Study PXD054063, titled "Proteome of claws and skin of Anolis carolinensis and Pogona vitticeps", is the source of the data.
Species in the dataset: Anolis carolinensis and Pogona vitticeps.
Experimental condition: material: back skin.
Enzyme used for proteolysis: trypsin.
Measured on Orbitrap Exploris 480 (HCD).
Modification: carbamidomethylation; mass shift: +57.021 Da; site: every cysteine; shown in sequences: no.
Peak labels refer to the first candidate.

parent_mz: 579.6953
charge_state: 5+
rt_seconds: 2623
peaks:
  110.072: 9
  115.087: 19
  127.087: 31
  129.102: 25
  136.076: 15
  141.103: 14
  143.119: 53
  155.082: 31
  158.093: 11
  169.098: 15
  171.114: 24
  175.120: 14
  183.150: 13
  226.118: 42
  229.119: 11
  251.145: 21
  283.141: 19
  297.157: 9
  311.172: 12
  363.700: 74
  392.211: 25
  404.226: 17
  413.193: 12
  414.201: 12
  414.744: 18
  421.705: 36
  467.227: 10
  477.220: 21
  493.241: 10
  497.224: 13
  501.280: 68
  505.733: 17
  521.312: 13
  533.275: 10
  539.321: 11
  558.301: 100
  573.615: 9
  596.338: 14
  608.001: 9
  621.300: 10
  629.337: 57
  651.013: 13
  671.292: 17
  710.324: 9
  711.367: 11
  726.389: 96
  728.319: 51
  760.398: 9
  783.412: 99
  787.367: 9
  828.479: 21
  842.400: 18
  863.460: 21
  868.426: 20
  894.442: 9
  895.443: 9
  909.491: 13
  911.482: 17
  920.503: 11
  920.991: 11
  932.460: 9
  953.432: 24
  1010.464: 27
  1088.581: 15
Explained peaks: 175.120: y1, 404.226: y4, 501.280: y5, 251.145: y5++, 558.301: y6, 629.337: y7, 726.389: y8, 363.700: y8++, 783.412: y9, 392.211: y9++, 911.482: y10, 533.275: y12++, 868.426: y19++, 932.460: y21++, 171.114: b2, 539.321: b6, 596.338: b7, 863.460: b10, 1088.581: b13, 158.093: y1-NH3, 894.442: y10-NH3, 895.443: y20-NH3++, 311.172: b4-H2O, 521.312: b6-H2O, 143.119: a2, 127.087: internal GP-CO, 141.103: internal PA-CO, 155.082: internal GP, 169.098: internal PA, 226.118: internal PQ, 283.141: internal GPQ, 297.157: internal PAGA, 414.201: internal P(ox)GDK, 467.227: internal P(ox)GPAGA, 493.241: internal PP(ox)GPAG
Call: GLTGPIGPP(ox)GPAGAP(ox)GDKGEAGPQGPAGPTGAR [likely]